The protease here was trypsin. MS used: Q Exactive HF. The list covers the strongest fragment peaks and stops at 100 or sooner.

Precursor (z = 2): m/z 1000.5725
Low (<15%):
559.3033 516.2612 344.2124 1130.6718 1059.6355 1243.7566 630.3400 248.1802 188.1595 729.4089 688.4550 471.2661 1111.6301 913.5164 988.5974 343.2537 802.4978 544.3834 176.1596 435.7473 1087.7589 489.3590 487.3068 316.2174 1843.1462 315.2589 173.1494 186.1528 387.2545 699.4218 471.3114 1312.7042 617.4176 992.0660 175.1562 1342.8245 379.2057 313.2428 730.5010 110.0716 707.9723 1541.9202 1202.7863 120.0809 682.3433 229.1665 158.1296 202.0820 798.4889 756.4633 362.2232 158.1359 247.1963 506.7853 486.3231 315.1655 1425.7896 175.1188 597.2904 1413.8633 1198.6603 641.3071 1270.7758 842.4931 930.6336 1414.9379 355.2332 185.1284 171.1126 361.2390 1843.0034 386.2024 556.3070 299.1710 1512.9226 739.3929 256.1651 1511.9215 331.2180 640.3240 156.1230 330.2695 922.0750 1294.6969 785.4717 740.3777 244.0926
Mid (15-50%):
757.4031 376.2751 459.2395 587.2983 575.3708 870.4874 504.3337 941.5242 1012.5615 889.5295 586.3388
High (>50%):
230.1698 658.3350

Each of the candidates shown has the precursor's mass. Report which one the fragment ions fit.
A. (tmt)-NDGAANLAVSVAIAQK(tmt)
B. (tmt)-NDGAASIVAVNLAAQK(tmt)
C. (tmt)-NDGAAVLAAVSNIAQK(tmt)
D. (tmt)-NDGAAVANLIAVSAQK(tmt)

C
Matches (b and y ions) = 14 for A, 12 for B, 26 for C and 14 for D.

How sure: almost certain, 99%
Labelled peaks: 171.1126: internal-AV, 185.1284: internal-LA, 202.0820: internal-SN, 230.1698: whole tag, 244.0926: internal-DGA, 256.1651: internal-LAA, 299.1710: internal-NIA, 315.1655: internal-SNI, 316.2174: a1, 344.2124: b1, 355.2332: internal-AAVL, 376.2751: y1, 386.2024: internal-SNIA, 459.2395: b2, 486.3231: y2-H2O, 487.3068: y2-NH3, 504.3337: y2, 516.2612: b3, 559.3033: a4, 575.3708: y3, 587.2983: b4, 630.3400: a5, 640.3240: b5-H2O, 641.3071: b5-NH3, 658.3350: b5, 688.4550: y4, 729.4089: a6, 739.3929: b6-H2O, 740.3777: b6-NH3, 757.4031: b6, 785.4717: y5-NH3, 802.4978: y5, 842.4931: a7, 870.4874: b7, 889.5295: y6, 941.5242: b8, 988.5974: y7, 992.0660: precursor-NH3++, 1012.5615: b9, 1059.6355: y8, 1111.6301: b10, 1130.6718: y9, 1198.6603: b11, 1243.7566: y10, 1294.6969: b12-H2O, 1312.7042: b12, 1342.8245: y11, 1413.8633: y12, 1425.7896: b13, 1541.9202: y14